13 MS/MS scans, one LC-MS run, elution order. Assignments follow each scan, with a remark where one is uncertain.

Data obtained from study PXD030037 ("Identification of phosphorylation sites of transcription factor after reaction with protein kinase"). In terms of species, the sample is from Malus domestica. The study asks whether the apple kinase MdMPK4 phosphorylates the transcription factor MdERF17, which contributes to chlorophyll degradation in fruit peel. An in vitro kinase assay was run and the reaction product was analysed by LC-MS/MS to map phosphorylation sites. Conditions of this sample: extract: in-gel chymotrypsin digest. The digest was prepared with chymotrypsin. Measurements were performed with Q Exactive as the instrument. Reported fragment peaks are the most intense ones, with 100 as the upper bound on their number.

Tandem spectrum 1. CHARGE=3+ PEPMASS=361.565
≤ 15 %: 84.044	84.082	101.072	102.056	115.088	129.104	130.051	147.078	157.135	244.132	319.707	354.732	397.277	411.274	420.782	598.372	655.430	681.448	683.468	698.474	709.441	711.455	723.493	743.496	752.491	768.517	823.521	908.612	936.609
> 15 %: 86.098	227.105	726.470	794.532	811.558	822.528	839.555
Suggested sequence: KKRIEAIPQ (confident)
Modifications: none; From protein: Glutathione S-transferase class-mu 26 kDa isozyme (P08515); Residues whose order the peaks leave open: R3-E5
Interpreted peaks:
y_1+ 147.078
y_2+ 244.132
b_2++ 129.104
b_5+ 655.430
b_6+ 726.470
b_7+ 839.555
b_8+ 936.609
y_1-NH3+ 130.051
y_2-NH3+ 227.105
b_5-NH3++ 319.707
b_6-NH3+ 709.441
b_6-H2O++ 354.732
b_7-NH3+ 822.528
b_7-H2O++ 411.274
a_6+ 698.474
a_7+ 811.558
a_8+ 908.612
imm(K-NH3) 84.082
imm(L/I) 86.098
imm(Q) 101.072
imm(E) 102.056

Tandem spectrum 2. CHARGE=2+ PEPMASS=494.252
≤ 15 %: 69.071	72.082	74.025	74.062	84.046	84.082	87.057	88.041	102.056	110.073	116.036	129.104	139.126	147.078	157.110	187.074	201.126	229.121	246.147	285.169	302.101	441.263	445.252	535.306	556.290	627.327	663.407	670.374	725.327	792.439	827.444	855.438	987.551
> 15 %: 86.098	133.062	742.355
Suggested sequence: RQGVDADIN (confident)
Modifications: none; From protein: Keratin, type I cytoskeletal 9 (KRT9, P35527); Residues whose order the peaks leave open: R1-Q2, G3-V4
Interpreted peaks:
y_1+ 133.062
y_2+ 246.147
b_2+ 285.169
b_4+ 441.263
b_5+ 556.290
b_6+ 627.327
b_7+ 742.355
b_8+ 855.438
y_1-NH3+ 116.036
y_2-NH3+ 229.121
b_7-NH3+ 725.327
a_8+ 827.444
int. DA 187.074
int. DAD 302.101
imm(V) 72.082
imm(Q-NH3) 84.046
imm(L/I) 86.098
imm(N) 87.057
imm(D) 88.041

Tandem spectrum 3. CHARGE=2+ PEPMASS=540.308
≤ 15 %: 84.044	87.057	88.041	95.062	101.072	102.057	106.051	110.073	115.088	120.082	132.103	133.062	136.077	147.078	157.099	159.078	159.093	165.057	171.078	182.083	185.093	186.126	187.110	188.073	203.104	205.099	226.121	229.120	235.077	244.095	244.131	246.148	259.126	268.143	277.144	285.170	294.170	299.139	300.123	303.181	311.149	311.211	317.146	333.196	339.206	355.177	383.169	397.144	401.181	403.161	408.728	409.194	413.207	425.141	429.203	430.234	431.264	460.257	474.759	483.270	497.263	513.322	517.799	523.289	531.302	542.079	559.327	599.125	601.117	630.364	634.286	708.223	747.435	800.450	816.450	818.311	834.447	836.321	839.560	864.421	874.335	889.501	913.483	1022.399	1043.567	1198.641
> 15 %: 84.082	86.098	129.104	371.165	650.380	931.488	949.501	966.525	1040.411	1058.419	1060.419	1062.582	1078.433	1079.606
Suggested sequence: HRDLKPSNL (confident)
Modifications: none; Residues whose order the peaks leave open: H1-R2, L4-K5
Interpreted peaks:
y_1+ 132.103
y_2+ 246.148
y_4+ 430.234
b_2+ 294.170
b_3+ 409.194
b_5+ 650.380
b_6+ 747.435
b_8++ 474.759
y_2-NH3+ 229.120
y_4-NH3+ 413.207
b_2-NH3+ 277.144
b_7-H2O+ 816.450
b_7-H2O++ 408.728
b_8-NH3+ 931.488
precursor-H2O++ 531.302
precursor+ 1079.606
imm(K-NH3) 84.082
imm(L/I) 86.098
imm(N) 87.057
imm(D) 88.041
imm(H) 110.073

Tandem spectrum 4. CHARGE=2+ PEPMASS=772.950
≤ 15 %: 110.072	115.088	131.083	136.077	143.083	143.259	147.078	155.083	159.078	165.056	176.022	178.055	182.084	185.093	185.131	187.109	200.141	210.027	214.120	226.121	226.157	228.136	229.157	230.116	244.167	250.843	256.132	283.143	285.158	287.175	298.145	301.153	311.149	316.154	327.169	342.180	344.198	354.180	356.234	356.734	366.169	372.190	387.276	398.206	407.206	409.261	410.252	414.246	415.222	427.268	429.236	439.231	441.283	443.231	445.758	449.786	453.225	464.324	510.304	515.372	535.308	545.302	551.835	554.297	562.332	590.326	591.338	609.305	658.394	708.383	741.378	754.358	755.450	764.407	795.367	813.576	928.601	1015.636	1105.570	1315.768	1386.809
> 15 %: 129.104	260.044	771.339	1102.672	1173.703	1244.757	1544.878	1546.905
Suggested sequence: SAAAAASSDGKIKRVL (confident)
Modifications: none; From protein: Mitogen-activated protein kinase (DVH24_019945, A0A498I537); Residues whose order the peaks leave open: S1-A2, G10-I12, R14-L16
Interpreted peaks:
y_3+ 387.276
y_4+ 515.372
y_7+ 813.576
y_8+ 928.601
y_9+ 1015.636
y_10+ 1102.672
y_10++ 551.835
y_11+ 1173.703
y_12+ 1244.757
y_13+ 1315.768
y_13++ 658.394
y_14+ 1386.809
b_2+ 159.078
b_3+ 230.116
b_4+ 301.153
b_5+ 372.190
b_6+ 443.231
b_4-H2O+ 283.143
b_5-H2O+ 354.180
b_10-H2O+ 771.339
a_2+ 131.083
a_5+ 344.198
int. AAA 214.120
int. AAAA 285.158

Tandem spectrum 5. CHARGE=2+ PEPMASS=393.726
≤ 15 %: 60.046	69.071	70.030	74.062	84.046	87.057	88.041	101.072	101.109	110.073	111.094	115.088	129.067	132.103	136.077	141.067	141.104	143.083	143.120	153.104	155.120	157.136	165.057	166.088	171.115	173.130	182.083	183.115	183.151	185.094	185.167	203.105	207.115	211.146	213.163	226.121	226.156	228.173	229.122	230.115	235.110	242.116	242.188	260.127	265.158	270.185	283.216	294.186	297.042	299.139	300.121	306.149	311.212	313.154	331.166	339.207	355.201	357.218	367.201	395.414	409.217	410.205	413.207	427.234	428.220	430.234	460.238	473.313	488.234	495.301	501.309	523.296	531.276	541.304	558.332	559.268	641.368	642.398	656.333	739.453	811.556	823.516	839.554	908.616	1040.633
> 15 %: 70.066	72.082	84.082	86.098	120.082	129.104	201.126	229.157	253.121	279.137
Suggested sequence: DLKPSNL (possible)
Interpreted peaks:
y_1+ 132.103
y_4+ 430.234
y_5+ 558.332
b_2+ 229.122
b_3+ 357.218
b_5+ 541.304
y_4-NH3+ 413.207
b_3-H2O+ 339.207
b_5-H2O+ 523.296
a_1+ 88.041
a_2+ 201.126
int. PSN 299.139
int. KPSN 427.234
imm(S) 60.046
imm(P) 70.066
imm(K-NH3) 84.082
imm(L/I) 86.098
imm(N) 87.057
imm(K) 101.109

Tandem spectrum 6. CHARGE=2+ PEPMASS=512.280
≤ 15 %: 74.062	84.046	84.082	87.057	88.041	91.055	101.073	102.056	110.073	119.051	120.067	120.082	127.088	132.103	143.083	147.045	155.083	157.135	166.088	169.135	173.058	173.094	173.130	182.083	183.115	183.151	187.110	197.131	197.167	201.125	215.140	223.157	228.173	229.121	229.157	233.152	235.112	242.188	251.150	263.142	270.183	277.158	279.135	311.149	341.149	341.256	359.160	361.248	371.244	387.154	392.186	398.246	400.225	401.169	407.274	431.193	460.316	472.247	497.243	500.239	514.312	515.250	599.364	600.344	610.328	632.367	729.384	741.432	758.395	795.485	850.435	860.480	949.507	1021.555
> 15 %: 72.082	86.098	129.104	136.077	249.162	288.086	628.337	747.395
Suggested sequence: YIDGDVKLT (confident)
Modifications: none; From protein: Glutathione S-transferase class-mu 26 kDa isozyme (P08515); Residues whose order the peaks leave open: G4-D5
Interpreted peaks:
y_1+ 120.067
y_2+ 233.152
y_3+ 361.248
y_4+ 460.316
y_6+ 632.367
y_7+ 747.395
y_8+ 860.480
b_2+ 277.158
b_3+ 392.186
y_1-H2O+ 102.056
y_2-H2O+ 215.140
y_7-H2O+ 729.384
b_4-H2O+ 431.193
a_2+ 249.162
int. DG 173.058
int. ID-CO 201.125
int. VK 228.173
int. ID 229.121
int. KL 242.188
int. DGD 288.086
int. VKL 341.256
int. DGDV 387.154
int. GDVK 400.225
int. IDGD 401.169
imm(V) 72.082
imm(T) 74.062
imm(K-NH3) 84.082
imm(L/I) 86.098
imm(D) 88.041
imm(Y) 136.077

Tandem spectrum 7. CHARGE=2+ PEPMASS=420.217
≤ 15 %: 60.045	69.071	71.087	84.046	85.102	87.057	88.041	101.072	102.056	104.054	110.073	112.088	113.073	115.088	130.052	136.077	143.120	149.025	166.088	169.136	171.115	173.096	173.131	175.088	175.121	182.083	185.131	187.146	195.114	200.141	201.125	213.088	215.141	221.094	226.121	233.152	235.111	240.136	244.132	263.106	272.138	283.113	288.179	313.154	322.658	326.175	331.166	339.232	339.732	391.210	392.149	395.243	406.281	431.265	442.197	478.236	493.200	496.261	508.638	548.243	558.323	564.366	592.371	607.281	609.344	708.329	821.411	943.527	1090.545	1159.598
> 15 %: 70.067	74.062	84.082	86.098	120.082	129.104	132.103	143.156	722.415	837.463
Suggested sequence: SKDFETL (possible)
Interpreted peaks:
y_1+ 132.103
y_2+ 233.152
b_3+ 331.166
b_4+ 478.236
b_5+ 607.281
b_6+ 708.329
y_2-H2O+ 215.141
b_3-H2O+ 313.154
a_1+ 60.045
int. DFE 392.149
int. DFET 493.200
imm(T) 74.062
imm(E-H2O) 84.046
imm(K-NH3) 84.082
imm(L/I) 86.098
imm(D) 88.041
imm(E) 102.056
imm(F) 120.082

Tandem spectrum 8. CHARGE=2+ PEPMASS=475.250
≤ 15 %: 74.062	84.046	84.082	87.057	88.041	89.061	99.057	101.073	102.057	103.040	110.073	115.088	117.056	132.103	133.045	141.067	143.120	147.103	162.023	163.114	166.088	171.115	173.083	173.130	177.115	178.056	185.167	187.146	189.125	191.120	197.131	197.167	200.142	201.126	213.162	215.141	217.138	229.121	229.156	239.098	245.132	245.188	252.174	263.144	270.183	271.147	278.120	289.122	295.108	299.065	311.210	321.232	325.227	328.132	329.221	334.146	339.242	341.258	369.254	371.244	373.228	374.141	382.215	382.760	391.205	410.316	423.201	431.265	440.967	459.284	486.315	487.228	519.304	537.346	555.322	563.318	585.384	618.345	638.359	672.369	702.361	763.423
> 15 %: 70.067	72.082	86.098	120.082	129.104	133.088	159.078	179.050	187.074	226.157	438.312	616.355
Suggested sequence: DAFPKLVC(cam) (confident)
Modifications: carbamidomethylation on C8; From protein: Glutathione S-transferase class-mu 26 kDa isozyme (P08515); Residues whose order the peaks leave open: D1-A2
Interpreted peaks:
y_1+ 179.050
y_2+ 278.120
y_3+ 391.205
y_4+ 519.304
y_5+ 616.355
y_6+ 763.423
y_6++ 382.215
b_2+ 187.074
b_3+ 334.146
b_6+ 672.369
b_5-H2O++ 271.147
a_1+ 88.041
a_2+ 159.078
int. LV-CO 185.167
int. LV 213.162
int. FP-CO 217.138
int. PK 226.157
int. FP 245.132
int. PKL 339.242
int. KLV 341.258
int. FPK 373.228
int. PKLV 438.312
int. FPKL 486.315
imm(P) 70.067
imm(V) 72.082
imm(K-NH3) 84.082
imm(L/I) 86.098
imm(F) 120.082
imm(C(cam)) 133.045

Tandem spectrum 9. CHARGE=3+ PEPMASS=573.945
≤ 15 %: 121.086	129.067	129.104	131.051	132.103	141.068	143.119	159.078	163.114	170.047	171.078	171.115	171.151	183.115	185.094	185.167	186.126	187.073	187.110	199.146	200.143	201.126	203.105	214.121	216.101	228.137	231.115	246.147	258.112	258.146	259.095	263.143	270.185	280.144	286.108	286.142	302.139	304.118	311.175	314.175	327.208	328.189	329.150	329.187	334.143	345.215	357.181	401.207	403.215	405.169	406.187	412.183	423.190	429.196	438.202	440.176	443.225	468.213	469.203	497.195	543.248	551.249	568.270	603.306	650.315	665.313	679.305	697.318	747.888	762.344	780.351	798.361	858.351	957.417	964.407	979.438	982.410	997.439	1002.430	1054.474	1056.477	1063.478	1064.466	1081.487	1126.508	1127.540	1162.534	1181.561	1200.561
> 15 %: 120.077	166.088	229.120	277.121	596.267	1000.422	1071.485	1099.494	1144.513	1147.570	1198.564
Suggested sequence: AAHC(cam)GVTTSDVVVAGEF (confident)
Modifications: carbamidomethylation on C4; Residues whose order the peaks leave open: A1-H3, S9-D10, A14-E16
Interpreted peaks:
y_1+ 166.088
y_4+ 423.190
b_3+ 280.144
b_4+ 440.176
b_5+ 497.195
b_6+ 596.267
b_7+ 697.318
b_8+ 798.361
b_10+ 1000.422
b_11+ 1099.494
b_12+ 1198.564
y_2-H2O+ 277.121
y_3-H2O+ 334.143
b_7-H2O+ 679.305
b_8-H2O+ 780.351
b_10-H2O+ 982.410
b_11-H2O+ 1081.487
a_4+ 412.183
a_5+ 469.203
precursor-NH3+++ 568.270
int. AG 129.067
int. VA-CO 143.119
int. GE-CO 159.078
int. VA 171.115
int. VV-CO 171.151
int. VT-H2O 183.115
int. TT-H2O 185.094
int. GE 187.073
int. VV 199.146
int. VT 201.126
int. TT 203.105
int. VAG 228.137
int. AGE 258.112
int. GVT 258.146
int. VVA 270.185
int. TSD-H2O 286.108
int. SDV 302.139
int. TSD 304.118
int. DVV 314.175
int. VVAG 327.208
int. VAGE 357.181
int. SDVV 401.207
int. TTSD 405.169

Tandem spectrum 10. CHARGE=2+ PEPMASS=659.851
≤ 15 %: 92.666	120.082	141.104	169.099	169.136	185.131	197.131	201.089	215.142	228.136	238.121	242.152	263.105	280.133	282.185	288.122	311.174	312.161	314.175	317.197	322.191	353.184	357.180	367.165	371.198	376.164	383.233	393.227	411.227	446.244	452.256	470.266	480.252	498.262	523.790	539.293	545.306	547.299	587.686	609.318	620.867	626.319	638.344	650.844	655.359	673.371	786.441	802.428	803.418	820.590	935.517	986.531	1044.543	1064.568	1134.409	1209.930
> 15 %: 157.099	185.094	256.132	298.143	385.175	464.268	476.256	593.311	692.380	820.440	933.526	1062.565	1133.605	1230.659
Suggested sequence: SPAEIQVEAARF at M+1 (confident)
Modifications: none; Residues whose order the peaks leave open: R11-F12
Interpreted peaks:
y_2+ 322.191
y_3+ 393.227
y_4+ 464.268
y_5+ 593.311
y_6+ 692.380
y_7+ 820.440
y_8+ 933.526
y_9+ 1062.565
y_10+ 1133.605
y_11+ 1230.659
b_2+ 185.094
b_3+ 256.132
b_4+ 385.175
b_5+ 498.262
b_6+ 626.319
y_7-H2O+ 802.428
y_7-NH3+ 803.418
b_3-H2O+ 238.121
b_4-H2O+ 367.165
b_5-H2O+ 480.252
a_2+ 157.099
a_3+ 228.136
a_4+ 357.180
a_5+ 470.266
int. PA-CO 141.104
int. PA 169.099
int. AE 201.089
int. IQ 242.152
int. PAE-H2O 280.133
int. PAE 298.143
int. AEI 314.175
int. EIQ-H2O 353.184
int. EIQ 371.198
int. PAEI 411.227
imm(F) 120.082

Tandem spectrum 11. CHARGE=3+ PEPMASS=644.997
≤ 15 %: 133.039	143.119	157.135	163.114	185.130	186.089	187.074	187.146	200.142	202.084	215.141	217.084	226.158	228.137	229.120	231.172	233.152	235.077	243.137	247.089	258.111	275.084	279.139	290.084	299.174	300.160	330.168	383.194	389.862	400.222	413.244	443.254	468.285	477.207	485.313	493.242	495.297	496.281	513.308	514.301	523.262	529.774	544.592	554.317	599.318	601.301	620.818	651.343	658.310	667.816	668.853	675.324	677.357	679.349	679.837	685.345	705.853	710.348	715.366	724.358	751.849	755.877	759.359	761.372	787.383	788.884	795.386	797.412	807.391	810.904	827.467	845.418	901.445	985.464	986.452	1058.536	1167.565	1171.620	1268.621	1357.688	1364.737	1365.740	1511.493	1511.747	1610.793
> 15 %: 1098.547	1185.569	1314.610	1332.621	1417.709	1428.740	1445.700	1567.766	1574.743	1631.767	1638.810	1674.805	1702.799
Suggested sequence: GGC(cam)PKERAEISM(ox)LEGAVL (confident)
Modifications: carbamidomethylation on C3 and oxidation on M12; From protein: Glutathione S-transferase class-mu 26 kDa isozyme (P08515); Residues whose order the peaks leave open: G1-C3, P4-E9
Interpreted peaks:
y_2+ 231.172
b_3+ 275.084
b_9+ 985.464
b_10+ 1098.547
b_11+ 1185.569
b_12+ 1332.621
b_13+ 1445.700
b_14+ 1574.743
b_15+ 1631.767
b_16+ 1702.799
b_17++ 901.445
b_11-H2O+ 1167.565
b_12-CH4SO+ 1268.621
b_12-H2O+ 1314.610
b_15-CH4SO+ 1567.766
b_15-H2O++ 807.391
b_16-CH4SO+ 1638.810
a_3+ 247.089
a_13+ 1417.709
a_16+ 1674.805
int. EG 187.074
int. EI-CO 215.141
int. PK 226.158
int. GAV 228.137
int. SM(ox) 235.077
int. EI 243.137
int. EGA 258.111
int. LEG 300.160
int. EIS 330.168
int. EISM(ox) 477.207

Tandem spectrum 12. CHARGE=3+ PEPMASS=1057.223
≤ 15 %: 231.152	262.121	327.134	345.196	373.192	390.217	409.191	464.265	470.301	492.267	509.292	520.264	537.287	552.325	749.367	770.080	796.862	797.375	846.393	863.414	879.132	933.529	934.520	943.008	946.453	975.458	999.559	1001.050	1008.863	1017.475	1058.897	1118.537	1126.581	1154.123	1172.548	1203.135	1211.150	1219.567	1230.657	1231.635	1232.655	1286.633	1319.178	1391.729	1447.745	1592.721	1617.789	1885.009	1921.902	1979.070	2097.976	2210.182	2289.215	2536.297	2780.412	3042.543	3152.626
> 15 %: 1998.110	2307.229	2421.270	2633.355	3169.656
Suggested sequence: KFNFPDNPPDIPGGRSLSPAEIQVEAARF (probable)
Modifications: none; Residues whose order the peaks leave open: K1-F2, P9-D10, P12-S18, P19-E21, I22-E25, A26-F29
Interpreted peaks:
y_4+ 464.265
y_8+ 933.529
y_11+ 1230.657
y_18+ 1885.009
y_18++ 943.008
y_19+ 1998.110
y_19++ 999.559
y_21+ 2210.182
y_22+ 2307.229
y_22++ 1154.123
y_23+ 2421.270
y_23++ 1211.150
y_24+ 2536.297
y_25+ 2633.355
y_26+ 2780.412
y_27++ 1447.745
b_3+ 390.217
b_4+ 537.287
b_6+ 749.367
b_7+ 863.414
b_10+ 1172.548
y_22-H2O+ 2289.215
b_3-NH3+ 373.192
b_4-NH3+ 520.264
b_7-NH3+ 846.393
a_4+ 509.292
int. FN 262.121
int. PDN 327.134
int. FNF 409.191

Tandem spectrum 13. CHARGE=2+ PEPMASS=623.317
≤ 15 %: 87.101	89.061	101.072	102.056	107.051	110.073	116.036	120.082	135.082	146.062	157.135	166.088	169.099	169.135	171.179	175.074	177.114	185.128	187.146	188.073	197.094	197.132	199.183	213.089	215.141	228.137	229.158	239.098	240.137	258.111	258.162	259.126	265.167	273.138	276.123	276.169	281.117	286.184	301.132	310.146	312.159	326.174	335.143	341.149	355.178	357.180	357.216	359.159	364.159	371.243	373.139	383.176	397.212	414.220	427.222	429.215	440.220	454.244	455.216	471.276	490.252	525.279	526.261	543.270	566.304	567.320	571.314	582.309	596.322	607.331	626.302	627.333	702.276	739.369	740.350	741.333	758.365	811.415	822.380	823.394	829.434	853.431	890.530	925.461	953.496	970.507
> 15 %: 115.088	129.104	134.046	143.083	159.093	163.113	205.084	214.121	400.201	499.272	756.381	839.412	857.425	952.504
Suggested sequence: VNWVQQ(deam)TLAAN(deam) (probable)
Modifications: deamidation on Q6 and deamidation on N11; From protein: Chymotrypsinogen A (P00766); Residues whose order the peaks leave open: V1-N2
Interpreted peaks:
y_1+ 134.046
y_2+ 205.084
y_3+ 276.123
y_5+ 490.252
b_2+ 214.121
b_3+ 400.201
b_4+ 499.272
b_5+ 627.333
b_6+ 756.381
b_7+ 857.425
b_8+ 970.507
y_1-H2O+ 116.036
y_3-H2O+ 258.111
b_2-NH3+ 197.094
b_3-NH3+ 383.176
b_7-H2O+ 839.412
b_8-H2O+ 952.504
a_4+ 471.276
a_7+ 829.434
int. AA-CO 115.088
int. AA 143.083
int. LA-CO 157.135
int. LA 185.128
int. TL-CO 187.146
int. TL-H2O 197.132
int. TL 215.141
int. VQ 228.137
int. NW-CO 273.138
int. NW 301.132
int. QQ(deam)T-H2O 341.149
int. VQQ(deam) 357.180
int. TLAA 357.216
int. QQ(deam)T 359.159
int. WVQ 414.220
imm(Q) 101.072
imm(W) 159.093